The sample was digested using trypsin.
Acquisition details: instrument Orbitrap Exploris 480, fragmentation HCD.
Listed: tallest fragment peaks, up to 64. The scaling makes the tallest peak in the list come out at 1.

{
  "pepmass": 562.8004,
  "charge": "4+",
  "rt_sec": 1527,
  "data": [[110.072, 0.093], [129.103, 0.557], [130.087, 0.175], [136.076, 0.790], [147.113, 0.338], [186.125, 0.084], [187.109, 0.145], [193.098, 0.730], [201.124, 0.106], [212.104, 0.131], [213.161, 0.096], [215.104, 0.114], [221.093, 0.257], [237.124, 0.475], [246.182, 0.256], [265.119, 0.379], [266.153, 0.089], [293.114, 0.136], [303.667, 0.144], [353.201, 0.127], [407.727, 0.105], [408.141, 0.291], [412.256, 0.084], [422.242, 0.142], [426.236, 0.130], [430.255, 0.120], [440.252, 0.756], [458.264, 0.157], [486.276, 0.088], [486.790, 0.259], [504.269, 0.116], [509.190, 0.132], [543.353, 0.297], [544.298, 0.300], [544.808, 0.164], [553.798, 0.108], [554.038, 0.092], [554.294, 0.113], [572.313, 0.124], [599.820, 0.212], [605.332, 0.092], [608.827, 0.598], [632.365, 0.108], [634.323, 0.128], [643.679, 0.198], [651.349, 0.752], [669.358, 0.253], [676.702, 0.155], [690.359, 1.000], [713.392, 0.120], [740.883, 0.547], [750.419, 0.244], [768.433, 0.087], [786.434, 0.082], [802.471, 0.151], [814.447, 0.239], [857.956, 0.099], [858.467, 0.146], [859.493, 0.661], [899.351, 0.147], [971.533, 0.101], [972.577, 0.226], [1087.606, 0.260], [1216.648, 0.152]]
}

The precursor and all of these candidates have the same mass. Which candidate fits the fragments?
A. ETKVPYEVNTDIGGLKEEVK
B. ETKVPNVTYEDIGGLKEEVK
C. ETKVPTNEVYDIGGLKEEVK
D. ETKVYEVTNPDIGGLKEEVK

(B)
Matched b and y ion counts: 12 for A, 17 for B, 12 for C and 12 for D.

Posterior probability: 99%
Assigned peaks: {"y1": 147.113, "y2": 246.182, "y4": 504.269, "y5": 632.365, "y7": 802.471, "y8": 859.493, "y8++": 430.255, "y9": 972.577, "y9++": 486.790, "y10": 1087.606, "y11": 1216.648, "y11++": 608.827, "y12++": 690.359, "y13++": 740.883, "b4": 458.264, "b6": 669.358, "b7": 768.433, "y1-H2O": 129.103, "y1-NH3": 130.087, "y11-H2O++": 599.820, "b4-H2O": 440.252, "b6-H2O": 651.349, "b7-H2O": 750.419, "b8-H2O++": 426.236, "int. VT": 201.124, "int. PN": 212.104, "int. TY-CO": 237.124, "int. TY": 265.119, "int. YE": 293.114, "int. YED": 408.141, "int. TYED": 509.190, "Y immonium": 136.076}